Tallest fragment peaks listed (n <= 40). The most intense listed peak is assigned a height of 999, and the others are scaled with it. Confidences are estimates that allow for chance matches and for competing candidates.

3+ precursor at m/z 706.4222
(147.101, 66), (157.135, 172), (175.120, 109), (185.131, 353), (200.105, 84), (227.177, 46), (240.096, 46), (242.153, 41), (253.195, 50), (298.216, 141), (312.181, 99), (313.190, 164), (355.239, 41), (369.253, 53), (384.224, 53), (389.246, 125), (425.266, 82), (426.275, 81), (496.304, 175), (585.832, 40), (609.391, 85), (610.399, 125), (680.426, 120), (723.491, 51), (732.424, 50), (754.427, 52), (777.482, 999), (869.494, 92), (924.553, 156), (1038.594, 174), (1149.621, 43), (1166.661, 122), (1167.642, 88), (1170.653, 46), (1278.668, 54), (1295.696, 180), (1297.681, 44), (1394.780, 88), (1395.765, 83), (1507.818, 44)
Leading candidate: IALAQLLVEQNFPAIAIHR
Confidence in the match: near certain
Mods: none
Theoretical neutral mass: 2116.2157 Da
Error: +13.7 ppm
Matched intensity: 85%
Bonds covered: 16 of 18
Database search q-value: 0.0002
From protein: Spliceosome RNA helicase DDX39B (DDX39B, Q13838)
Taxon: Homo sapiens
Precursor neutral mass: 2116.245 Da
Peak identities:
157.135 → a2
175.120 → y1
185.131 → b2
200.105 → internal-AQ
227.177 → internal-LL
242.153 → internal-QL
298.216 → b3
312.181 → y2
313.190 → internal-LAQ
355.239 → internal-QLL
369.253 → b4
389.246 → y7++
425.266 → y3
426.275 → internal-LAQL
496.304 → y4
609.391 → y5
610.399 → b6
680.426 → y6
723.491 → b7
754.427 → y13++
777.482 → y7
924.553 → y8
1038.594 → y9
1149.621 → y10-NH3
1166.661 → y10
1278.668 → y11-NH3
1295.696 → y11
1394.780 → y12

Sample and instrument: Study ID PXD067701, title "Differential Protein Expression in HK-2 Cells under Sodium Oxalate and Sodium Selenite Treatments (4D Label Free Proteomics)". Taxonomy: Homo sapiens. Conditions of this sample: strain: HK-2; material: cells. Digest: trypsin. MS instrument: Q Exactive | fragmentation: HCD.